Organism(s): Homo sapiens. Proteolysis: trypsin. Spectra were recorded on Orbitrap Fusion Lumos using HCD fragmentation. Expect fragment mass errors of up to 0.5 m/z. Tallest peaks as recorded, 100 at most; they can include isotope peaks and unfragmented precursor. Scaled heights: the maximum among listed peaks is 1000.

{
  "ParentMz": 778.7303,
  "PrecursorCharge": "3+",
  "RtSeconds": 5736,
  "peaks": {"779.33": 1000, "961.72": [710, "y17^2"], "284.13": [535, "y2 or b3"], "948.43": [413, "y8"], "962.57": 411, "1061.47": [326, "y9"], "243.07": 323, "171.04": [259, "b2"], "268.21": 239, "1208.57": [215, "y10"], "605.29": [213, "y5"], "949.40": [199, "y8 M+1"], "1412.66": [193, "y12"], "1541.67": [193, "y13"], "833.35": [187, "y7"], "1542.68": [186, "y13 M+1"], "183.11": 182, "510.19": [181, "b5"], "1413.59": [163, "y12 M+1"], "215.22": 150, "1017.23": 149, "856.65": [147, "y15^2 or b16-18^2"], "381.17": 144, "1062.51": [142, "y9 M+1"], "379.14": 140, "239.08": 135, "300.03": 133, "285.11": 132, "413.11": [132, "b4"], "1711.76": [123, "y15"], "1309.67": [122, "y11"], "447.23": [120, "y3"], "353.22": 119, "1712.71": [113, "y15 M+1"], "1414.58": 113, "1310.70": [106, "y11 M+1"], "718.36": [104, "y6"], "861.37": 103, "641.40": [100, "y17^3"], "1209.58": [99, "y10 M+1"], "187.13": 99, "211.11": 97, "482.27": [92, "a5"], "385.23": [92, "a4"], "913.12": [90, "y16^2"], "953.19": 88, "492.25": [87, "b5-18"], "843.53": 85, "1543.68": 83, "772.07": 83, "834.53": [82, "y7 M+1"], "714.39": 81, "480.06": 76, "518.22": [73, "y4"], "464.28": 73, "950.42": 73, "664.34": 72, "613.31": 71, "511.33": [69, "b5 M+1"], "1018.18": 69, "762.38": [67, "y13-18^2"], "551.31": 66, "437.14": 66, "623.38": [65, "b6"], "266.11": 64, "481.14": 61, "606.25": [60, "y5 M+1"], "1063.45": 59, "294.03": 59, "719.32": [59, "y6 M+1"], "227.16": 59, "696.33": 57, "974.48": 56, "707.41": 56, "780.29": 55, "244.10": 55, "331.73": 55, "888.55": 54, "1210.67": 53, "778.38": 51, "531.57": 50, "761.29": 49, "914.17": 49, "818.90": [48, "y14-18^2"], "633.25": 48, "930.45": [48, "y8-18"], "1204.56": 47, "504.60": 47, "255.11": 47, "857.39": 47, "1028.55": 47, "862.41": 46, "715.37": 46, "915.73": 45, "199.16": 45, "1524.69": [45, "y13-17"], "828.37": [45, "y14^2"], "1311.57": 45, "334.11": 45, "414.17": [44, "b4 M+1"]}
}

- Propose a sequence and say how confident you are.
    GLLEPLGLECTFIDDISAYHK | 99%

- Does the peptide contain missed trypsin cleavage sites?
  No.

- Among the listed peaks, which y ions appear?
  y3, y4, y5, y6, y7, y8, y9, y10, y11, y12, y13, y14, y15, y16 and y17.

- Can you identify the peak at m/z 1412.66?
  Ion y12 is the peak at m/z 1412.66: the last 12 residues (CTFIDDISAYHK), charge 1+.

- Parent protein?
  Protein-arginine deiminase type-2 (PADI2, Q9Y2J8), residues 620 to 640.